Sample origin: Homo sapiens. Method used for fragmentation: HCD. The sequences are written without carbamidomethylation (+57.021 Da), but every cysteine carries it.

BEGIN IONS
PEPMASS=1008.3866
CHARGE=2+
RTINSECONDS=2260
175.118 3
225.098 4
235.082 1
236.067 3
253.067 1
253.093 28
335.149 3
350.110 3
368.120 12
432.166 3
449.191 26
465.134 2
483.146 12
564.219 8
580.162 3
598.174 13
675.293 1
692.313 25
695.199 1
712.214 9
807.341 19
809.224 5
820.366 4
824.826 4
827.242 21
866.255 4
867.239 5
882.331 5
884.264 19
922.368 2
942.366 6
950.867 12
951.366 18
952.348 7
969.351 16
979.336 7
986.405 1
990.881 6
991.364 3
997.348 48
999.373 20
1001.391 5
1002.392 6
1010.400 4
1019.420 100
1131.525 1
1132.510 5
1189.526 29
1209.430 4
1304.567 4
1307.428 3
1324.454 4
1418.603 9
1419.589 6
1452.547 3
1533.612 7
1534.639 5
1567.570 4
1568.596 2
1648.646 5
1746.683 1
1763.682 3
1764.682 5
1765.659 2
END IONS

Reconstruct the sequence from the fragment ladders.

For the precursor at m/z 1008.3866 in charge state 2+, the neutral mass is 2014.759 Da.

y ions read from the C-terminal end; the starting point is water plus a proton (19.018):
y1 175.118: +156.100 = R
y2 335.149: +160.031 = C(+57.02)
y3 449.191: +114.042 = N
y4 564.219: +115.028 = D
y5 692.313: +128.094 = K
y6 807.341: +115.028 = D
y7 922.368: +115.027 = D
y8 1019.420: +97.052 = P
y9 1132.510: +113.090 = L/I
y10 1189.526: +57.016 = G
y12 1418.603: +229.077 = a gap that fits D + N (order open)
y13 1533.612: +115.009 = D
y14 1648.646: +115.034 = D
y15 1763.682: +115.036 = D
From the last y ion to the intact peptide (MH+): 252.08 = a gap that fits D + H (order open)

From a start of one proton (1.007), the b ions read from the N-terminal end:
b2 253.093: +252.086 = a gap that fits D + H (order open)
b3 368.120: +115.027 = D
b4 483.146: +115.026 = D
b5 598.174: +115.028 = D
b6 712.214: +114.040 = N
b7 827.242: +115.028 = D
b8 884.264: +57.022 = G
b9 997.348: +113.084 = L/I
b11 1209.430: +212.082 = a gap that fits D + P (order open)
b12 1324.454: +115.024 = D
b13 1452.547: +128.093 = K
b14 1567.570: +115.023 = D
MH+ - H2O - last b ion: 430.19 = an open gap

Result: [252.086 Da]DDDNDGLPDDKDNCR, incomplete where a mass is shown. Each L may be isoleucine.

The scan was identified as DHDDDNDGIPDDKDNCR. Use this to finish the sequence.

DH weighs 252.086, for the gap of 252.086.
Total: 2014.756 Da calculated, 2014.759 Da from the precursor.

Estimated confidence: 0.99
Marked peaks: y(1) 175.118, a(2) 225.098, b(2)-H2O 235.082, b(2) 253.093, y(2) 335.149, b(3)-H2O 350.110, b(3) 368.120, y(3)-NH3 432.166, y(3) 449.191, b(4)-H2O 465.134, b(4) 483.146, y(4) 564.219, b(5)-H2O 580.162, b(5) 598.174, y(5)-NH3 675.293, y(5) 692.313, b(6) 712.214, y(6) 807.341, y(14)++ 824.826, b(7) 827.242, b(8)-H2O 866.255, b(8)-NH3 867.239, b(8) 884.264, y(7) 922.368, y(16)-NH3++ 942.366, y(16)++ 950.867, y(16)++ isotope 951.366, a(9) 969.351, b(9)-H2O 979.336, b(9) 997.348, precursor-H2O++ 999.373, y(8)-NH3 1002.392, y(8) 1019.420, y(9) 1132.510, y(10) 1189.526, b(11) 1209.430, b(12)-NH3 1307.428, b(12) 1324.454, y(12) 1418.603, b(13) 1452.547, y(13) 1533.612, b(14) 1567.570, y(14) 1648.646, y(15) 1763.682, y(15) isotope 1764.682